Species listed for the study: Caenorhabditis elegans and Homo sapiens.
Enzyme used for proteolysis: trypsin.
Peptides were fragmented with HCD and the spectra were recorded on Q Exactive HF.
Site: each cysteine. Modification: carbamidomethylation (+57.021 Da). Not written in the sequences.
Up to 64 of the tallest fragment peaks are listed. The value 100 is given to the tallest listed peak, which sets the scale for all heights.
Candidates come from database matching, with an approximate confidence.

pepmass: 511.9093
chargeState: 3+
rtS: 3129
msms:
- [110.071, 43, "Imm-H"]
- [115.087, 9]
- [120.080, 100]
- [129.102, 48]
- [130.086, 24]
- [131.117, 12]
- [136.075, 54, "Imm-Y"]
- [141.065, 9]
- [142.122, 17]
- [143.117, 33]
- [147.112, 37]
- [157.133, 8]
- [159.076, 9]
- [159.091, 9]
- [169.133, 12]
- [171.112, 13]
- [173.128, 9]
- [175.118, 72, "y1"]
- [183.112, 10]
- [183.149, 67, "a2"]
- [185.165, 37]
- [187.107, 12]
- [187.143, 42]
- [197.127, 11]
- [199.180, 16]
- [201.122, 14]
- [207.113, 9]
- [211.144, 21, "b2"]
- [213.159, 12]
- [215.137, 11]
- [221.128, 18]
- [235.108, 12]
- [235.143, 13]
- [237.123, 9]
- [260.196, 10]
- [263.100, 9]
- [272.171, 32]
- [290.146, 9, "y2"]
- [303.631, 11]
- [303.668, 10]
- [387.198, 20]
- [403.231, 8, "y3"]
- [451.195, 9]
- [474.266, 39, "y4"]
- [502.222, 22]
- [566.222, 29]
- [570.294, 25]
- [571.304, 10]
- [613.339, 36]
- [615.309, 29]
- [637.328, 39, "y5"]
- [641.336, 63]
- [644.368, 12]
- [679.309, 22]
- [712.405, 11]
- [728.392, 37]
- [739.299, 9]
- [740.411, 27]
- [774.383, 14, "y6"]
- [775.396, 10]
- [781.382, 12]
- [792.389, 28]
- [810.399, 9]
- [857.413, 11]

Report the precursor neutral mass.
1532.706 Da, obtained as 3 × (m/z − 1.00728).

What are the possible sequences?
LPLCEM[Oxidation]HYALDR (firm)

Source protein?
Probable helicase with zinc finger domain (HELZ, P42694, Homo sapiens), residues 598 to 609.

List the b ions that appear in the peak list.
b2.

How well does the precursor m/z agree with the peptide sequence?
Using the theoretical m/z of 511.9111, one obtains an error of -3.6 ppm.

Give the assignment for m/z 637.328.
The ion observed at m/z 637.328 is y5. It represents the last 5 residues (YALDR), charge 1+.